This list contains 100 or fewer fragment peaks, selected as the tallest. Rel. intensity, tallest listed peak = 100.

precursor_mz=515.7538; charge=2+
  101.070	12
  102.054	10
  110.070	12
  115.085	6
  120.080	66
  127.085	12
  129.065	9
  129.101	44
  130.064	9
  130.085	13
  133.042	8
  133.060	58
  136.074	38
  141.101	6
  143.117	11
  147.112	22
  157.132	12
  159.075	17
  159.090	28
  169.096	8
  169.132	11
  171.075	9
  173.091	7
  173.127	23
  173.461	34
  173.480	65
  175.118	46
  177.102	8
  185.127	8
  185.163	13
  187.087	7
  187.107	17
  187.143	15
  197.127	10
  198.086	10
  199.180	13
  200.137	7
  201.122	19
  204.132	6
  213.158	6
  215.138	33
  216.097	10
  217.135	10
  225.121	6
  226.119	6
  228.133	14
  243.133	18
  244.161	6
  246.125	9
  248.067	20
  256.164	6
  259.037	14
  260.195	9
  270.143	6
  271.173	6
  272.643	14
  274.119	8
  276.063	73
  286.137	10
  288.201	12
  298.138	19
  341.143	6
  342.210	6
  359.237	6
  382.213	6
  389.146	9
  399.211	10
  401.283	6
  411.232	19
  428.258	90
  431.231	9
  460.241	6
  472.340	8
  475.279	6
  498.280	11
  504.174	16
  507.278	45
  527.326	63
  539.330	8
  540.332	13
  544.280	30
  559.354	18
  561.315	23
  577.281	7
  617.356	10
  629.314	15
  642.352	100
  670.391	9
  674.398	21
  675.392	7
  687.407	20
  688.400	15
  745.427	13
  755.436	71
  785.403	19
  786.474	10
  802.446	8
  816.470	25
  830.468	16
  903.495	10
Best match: DC[Carbamidomethyl]LDVPGVR
Est. probability: 0.99
Other possibilities: none in contention
Mass error: +1.7 ppm
Intensity explained: 28%
Observed mass: 1029.493 Da
Stretches of unproven order: D1-C2, P6-V8
Peaks accounted for:
- 133.042: Imm-C(cam)
- 175.118: y1
- 248.067: a2
- 276.063: b2
- 389.146: b3
- 411.232: y4-NH3
- 428.258: y4
- 504.174: b4
- 527.326: y5
- 642.352: y6
- 755.436: y7
Another precursor seems to contribute: QSAALC[Carbamidomethyl]LLR/2 at m/z 516.29, with b2 216.097, y2 288.201, y3 401.283, y4 561.315, y5 674.398, y7 816.470, y8 903.495

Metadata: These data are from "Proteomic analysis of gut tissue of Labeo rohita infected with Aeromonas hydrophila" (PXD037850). Taxonomy: Labeo rohita. Recorded for this sample: material: intestine tissue; treatment: vehicle (PBS injection); time: 48 hours post infection. The peptides come from proteins digested with trypsin. Recorded with HCD fragmentation (instrument: Orbitrap Fusion).